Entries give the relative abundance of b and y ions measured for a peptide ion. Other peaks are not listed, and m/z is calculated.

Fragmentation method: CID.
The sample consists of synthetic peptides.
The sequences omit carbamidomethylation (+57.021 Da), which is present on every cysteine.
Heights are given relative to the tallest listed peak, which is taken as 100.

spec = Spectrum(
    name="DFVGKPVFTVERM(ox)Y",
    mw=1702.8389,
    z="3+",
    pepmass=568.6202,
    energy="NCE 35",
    ms2={182.08: (2, "y1"), 263.10: (23, "b2"), 329.12: (2, "y2"), 357.17: (5, "y5^2+"), 362.17: (10, "b3"), 407.69: (10, "y6^2+"), 445.74: (3, "b8^2+"), 481.23: (6, "y7^2+"), 485.22: (8, "y3"), 496.27: (7, "b9^2+"), 545.80: (10, "b10^2+"), 547.29: (14, "b5"), 610.32: (4, "b11^2+"), 614.26: (38, "y4"), 643.33: (1, "y10^2+"), 671.84: (58, "y11^2+"), 688.37: (3, "b12^2+"), 713.33: (18, "y5"), 721.38: (100, "y12^2+"), 743.41: (4, "b7"), 761.89: (29, "b13^2+"), 814.38: (6, "y6"), 890.48: (6, "b8"), 991.52: (4, "b9")}
)

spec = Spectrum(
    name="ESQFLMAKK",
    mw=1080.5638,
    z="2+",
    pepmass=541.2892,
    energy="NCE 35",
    ms2={275.21: (7, "y2"), 346.24: (29, "y3"), 433.25: (7, "y7^2+"), 477.29: (100, "y4"), 492.21: (7, "b4"), 590.37: (57, "y5"), 737.44: (43, "y6"), 865.50: (14, "y7"), 935.47: (14, "b8")}
)

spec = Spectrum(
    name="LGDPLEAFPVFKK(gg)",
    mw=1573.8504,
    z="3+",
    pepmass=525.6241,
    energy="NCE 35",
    ms2={171.11: (1, "b2"), 261.16: (2, "y1"), 286.14: (4, "b3"), 366.72: (100, "y5^2+"), 389.25: (2, "y2"), 440.26: (12, "y6^2+"), 475.78: (3, "y7^2+"), 496.28: (4, "b5"), 536.32: (17, "y3"), 540.30: (1, "y8^2+"), 596.84: (1, "y9^2+"), 625.32: (9, "b6"), 635.39: (9, "y4"), 645.37: (12, "y10^2+"), 657.86: (1, "b12^2+"), 696.36: (53, "b7"), 702.88: (7, "y11^2+"), 731.39: (8, "y12^2+"), 732.44: (69, "y5"), 843.42: (33, "b8"), 879.51: (1, "y6")}
)

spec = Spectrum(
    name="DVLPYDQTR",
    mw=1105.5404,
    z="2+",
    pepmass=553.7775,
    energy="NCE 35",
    ms2={215.10: (22, "b2"), 328.19: (27, "b3"), 390.19: (31, "y6^2+"), 446.73: (48, "y7^2+"), 519.25: (1, "y4"), 682.32: (2, "y5"), 779.37: (100, "y6"), 892.45: (10, "y7")}
)

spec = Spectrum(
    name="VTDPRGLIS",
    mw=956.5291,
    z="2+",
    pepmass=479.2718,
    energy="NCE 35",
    ms2={201.12: (23, "b2"), 219.13: (6, "y2"), 316.15: (12, "b3"), 370.21: (7, "b7^2+"), 379.21: (3, "y7^2+"), 389.24: (2, "y4"), 413.20: (52, "b4"), 426.75: (100, "b8^2+"), 429.74: (16, "y8^2+"), 545.34: (2, "y5"), 569.30: (3, "b5"), 626.33: (2, "b6"), 642.39: (51, "y6"), 739.41: (18, "b7"), 757.42: (64, "y7"), 852.49: (23, "b8"), 858.47: (8, "y8")}
)

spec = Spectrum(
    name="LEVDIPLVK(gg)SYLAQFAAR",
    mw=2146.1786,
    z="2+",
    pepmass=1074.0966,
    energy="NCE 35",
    ms2={317.19: (1, "y3"), 342.20: (3, "b3"), 457.23: (9, "b4"), 464.26: (7, "y4"), 570.31: (9, "b5"), 592.32: (9, "y5"), 634.84: (1, "y10^2+"), 663.36: (21, "y6"), 667.37: (3, "b6"), 684.38: (4, "y11^2+"), 776.44: (12, "y7"), 780.45: (8, "b7"), 789.44: (73, "y13^2+"), 845.99: (26, "y14^2+"), 879.52: (9, "b8"), 903.50: (4, "y15^2+"), 916.00: (5, "b15^2+"), 939.50: (15, "y8"), 953.03: (10, "y16^2+"), 987.04: (3, "b17^2+"), 1017.55: (7, "y17^2+"), 1026.54: (38, "y9"), 1121.66: (8, "b9"), 1208.69: (2, "b10"), 1268.67: (44, "y10"), 1367.74: (13, "y11"), 1371.75: (2, "b11"), 1480.83: (5, "y12"), 1484.84: (5, "b12"), 1555.87: (4, "b13"), 1577.88: (100, "y13"), 1683.93: (3, "b14"), 1690.96: (2, "y14"), 1831.00: (2, "b15"), 1902.04: (2, "b16"), 1973.07: (2, "b17")}
)

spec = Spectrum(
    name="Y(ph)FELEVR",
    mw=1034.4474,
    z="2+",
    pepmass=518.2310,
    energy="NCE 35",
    ms2={175.12: (27, "y1"), 274.19: (89, "y2"), 391.11: (100, "b2"), 396.72: (1, "y6^2+"), 403.23: (68, "y3"), 633.23: (31, "b4"), 645.36: (89, "y5"), 762.27: (39, "b5"), 792.43: (4, "y6"), 861.34: (51, "b6")}
)